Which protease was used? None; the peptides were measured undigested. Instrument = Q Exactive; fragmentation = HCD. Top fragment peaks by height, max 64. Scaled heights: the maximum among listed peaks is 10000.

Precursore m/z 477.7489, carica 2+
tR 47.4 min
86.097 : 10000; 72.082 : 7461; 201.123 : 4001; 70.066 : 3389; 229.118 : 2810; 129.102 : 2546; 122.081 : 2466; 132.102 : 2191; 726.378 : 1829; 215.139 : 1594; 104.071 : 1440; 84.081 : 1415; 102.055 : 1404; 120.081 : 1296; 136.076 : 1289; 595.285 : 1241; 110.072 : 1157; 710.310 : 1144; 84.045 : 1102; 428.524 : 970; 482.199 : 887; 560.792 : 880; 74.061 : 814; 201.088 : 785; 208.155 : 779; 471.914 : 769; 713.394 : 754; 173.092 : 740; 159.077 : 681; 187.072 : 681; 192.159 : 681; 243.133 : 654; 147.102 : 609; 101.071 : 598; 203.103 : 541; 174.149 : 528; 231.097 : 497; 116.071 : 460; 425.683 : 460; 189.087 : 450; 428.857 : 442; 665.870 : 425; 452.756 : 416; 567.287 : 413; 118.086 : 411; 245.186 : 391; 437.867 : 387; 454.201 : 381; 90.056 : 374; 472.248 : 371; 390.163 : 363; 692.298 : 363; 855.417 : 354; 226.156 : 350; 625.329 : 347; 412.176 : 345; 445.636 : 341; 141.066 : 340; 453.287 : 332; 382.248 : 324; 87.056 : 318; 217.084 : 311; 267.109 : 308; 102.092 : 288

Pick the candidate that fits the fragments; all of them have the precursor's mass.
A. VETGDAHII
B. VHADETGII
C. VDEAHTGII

Option: A; peptide: VETGDAHII. Looking at matched b and y ions, we get 9 for A, 4 for B and 4 for C.

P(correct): 99%
Peak assignments: Imm-V at 72.082, Imm-T at 74.061, Imm-E-H2O at 84.045, Imm-L/I at 86.097, Imm-E at 102.055, Imm-H at 110.072, y(1) at 132.102, internal TG-H2O at 141.066, internal TG at 159.077, internal DA at 187.072, a(2) at 201.123, internal ET-CO at 203.103, b(2) at 229.118, internal ET at 231.097, y(2) at 245.186, y(3) at 382.248, y(4) at 453.287, y(6) at 625.329, b(7)-H2O at 692.298, b(7) at 710.310, y(7) at 726.378, y(8) at 855.417